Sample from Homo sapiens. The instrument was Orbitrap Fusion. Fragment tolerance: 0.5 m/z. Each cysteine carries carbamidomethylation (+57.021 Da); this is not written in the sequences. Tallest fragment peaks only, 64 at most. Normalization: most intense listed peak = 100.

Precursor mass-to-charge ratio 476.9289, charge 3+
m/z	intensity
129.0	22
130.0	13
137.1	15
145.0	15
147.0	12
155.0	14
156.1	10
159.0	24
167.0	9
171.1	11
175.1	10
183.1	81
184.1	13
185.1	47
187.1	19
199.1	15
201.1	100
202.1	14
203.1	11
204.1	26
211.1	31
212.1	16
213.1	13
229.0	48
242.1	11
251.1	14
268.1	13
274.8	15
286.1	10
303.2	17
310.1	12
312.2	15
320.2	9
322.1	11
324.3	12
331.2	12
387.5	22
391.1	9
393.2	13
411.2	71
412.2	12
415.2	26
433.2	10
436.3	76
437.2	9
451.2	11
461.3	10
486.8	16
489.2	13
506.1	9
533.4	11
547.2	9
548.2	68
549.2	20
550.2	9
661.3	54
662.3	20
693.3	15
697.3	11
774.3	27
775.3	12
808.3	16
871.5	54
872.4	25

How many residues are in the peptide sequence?
Peptide length = 12 residues.

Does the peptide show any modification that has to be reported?
Yes. Reportable: a heavy SILAC label on R12.

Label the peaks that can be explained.
201.1 → a2
436.3 → y7^2+
411.2 → y3
548.2 → y4
661.3 → y5
871.5 → y7
229.0 → b2
185.1 → y1
211.1 → b2-H2O
774.3 → y6
872.4 → y7 13C
662.3 → y5 13C
549.2 → y4 13C
486.8 → y8^2+
274.8 → y4^2+
412.2 → y3 13C
775.3 → y6 13C
310.1 → b3-H2O
167.0 → y1-H2O

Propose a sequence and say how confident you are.
EVVETPLLHPER(+10.01) (0.99)

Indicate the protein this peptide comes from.
26S proteasome regulatory subunit 7 (PSMC2, P35998), residues 189 to 200.